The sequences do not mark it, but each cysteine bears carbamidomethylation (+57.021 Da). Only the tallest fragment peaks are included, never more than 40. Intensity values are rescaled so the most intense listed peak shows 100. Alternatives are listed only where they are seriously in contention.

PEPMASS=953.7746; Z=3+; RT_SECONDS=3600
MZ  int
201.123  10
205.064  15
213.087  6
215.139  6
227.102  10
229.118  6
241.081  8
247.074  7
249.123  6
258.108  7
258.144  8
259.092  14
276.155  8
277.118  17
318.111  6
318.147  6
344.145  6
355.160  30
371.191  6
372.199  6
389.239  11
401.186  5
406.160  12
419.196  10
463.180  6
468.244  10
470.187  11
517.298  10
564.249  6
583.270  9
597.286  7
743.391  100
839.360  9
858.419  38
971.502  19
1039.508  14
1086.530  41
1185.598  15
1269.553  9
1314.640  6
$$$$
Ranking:
* GM[Oxidation]LTYQEIMDAFEEVDIDPEQIEK (confidence 99%)
Elemental formula: C124H191N27O46S2
Theoretical neutral mass: 2858.2878 Da
Intensity explained: 96%
Backbone bonds with an ion: 14 of 23
Stretches of unproven order: G1-M2, Y5-E7, I8-A11, F12-E13, P19-E20, E23-K24
What each peak is:
201.123: internal EV-CO
205.064: b2
213.087: internal DP
215.139: internal LT
227.102: internal PE
229.118: internal EV
241.081: internal EE-H2O
247.074: internal MD
249.123: internal FE-CO
258.108: internal QE
258.144: y2-H2O
259.092: internal EE
276.155: y2
277.118: internal FE
318.111: internal MDA
318.147: b3
344.145: internal EVD
355.160: internal PEQ
371.191: internal QEI
372.199: y6 2+
389.239: y3
401.186: b4-H2O
406.160: internal FEE
419.196: b4
463.180: internal DAFE
468.244: internal PEQI
470.187: internal DPEQ
517.298: y4
564.249: b5-H2O
597.286: internal PEQIE
743.391: y6
839.360: b7
858.419: y7
971.502: y8
1086.530: y9
1185.598: y10
1269.553: b11
1314.640: y11

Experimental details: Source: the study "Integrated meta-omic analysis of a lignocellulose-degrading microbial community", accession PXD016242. Experimental condition: organism: SEM1b microbial consortium (Ruminiclostridium thermocellum, Coprothermobacter proteolyticus, Methanothermobacter thermautotrophicus and others); material: cells from culture; medium: spruce cellulose medium; time: 18 h. Protease for the digest: trypsin. Spectra from Q Exactive, fragmentation method HCD.